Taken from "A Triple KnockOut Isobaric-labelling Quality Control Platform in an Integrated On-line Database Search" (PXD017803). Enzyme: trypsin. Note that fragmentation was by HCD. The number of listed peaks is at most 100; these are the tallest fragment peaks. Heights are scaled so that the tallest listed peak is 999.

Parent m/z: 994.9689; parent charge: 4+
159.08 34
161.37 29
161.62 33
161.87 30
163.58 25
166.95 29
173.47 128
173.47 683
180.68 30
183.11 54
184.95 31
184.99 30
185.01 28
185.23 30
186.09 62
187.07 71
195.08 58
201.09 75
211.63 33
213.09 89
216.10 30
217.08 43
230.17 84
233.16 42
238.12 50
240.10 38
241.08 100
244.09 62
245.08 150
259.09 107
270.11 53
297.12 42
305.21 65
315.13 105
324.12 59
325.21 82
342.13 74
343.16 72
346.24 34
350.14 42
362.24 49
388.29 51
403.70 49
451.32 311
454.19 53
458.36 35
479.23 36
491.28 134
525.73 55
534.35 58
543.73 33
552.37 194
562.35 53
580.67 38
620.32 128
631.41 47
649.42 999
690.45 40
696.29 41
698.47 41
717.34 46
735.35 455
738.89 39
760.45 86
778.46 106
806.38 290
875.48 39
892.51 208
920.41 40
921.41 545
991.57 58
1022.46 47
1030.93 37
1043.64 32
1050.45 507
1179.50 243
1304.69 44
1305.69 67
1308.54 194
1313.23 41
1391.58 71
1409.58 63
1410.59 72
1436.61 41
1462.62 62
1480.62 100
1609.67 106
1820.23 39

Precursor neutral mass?
It is 3975.846 Da, since (m/z − 1.00728) × 4 gives that value.

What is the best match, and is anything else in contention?
1) [iTRAQ8plex]-GEEDADEEETAEGQTNSISDFLGEQVNEPTK[iTRAQ8plex] 0.99

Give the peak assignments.
ion	m/z
internal-DA-28	159.08
internal-GQ	186.09
internal-DA	187.07
internal-AE	201.09
internal-TN	216.10
internal-ED-28	217.08
internal-EE-18	241.08
internal-NE	244.09
internal-ED	245.08
internal-EE	259.09
internal-EGQ-18	297.12
whole tag	305.21
internal-EGQ	315.13
y3^2+	325.21
internal-VNE	343.16
internal-SDF	350.14
b1	362.24
y1	451.32
b2	491.28
y2-18	534.35
y2	552.37
b3	620.32
y3-18	631.41
y3	649.42
b4-18	717.34
b4	735.35
y4-18	760.45
y4	778.46
b5	806.38
y5-17	875.48
y5	892.51
b6	921.41
y6	991.57
a7	1022.46
b7	1050.45
b8	1179.50
y9	1305.69
b9	1308.54
b10-18	1391.58
b10	1409.58
b10 isotope	1410.59
b11-18	1462.62
b11	1480.62
b12	1609.67

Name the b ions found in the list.
b1, b2, b3, b4, b5, b6, b7, b8, b9, b10, b11 and b12.

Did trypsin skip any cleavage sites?
No site was missed.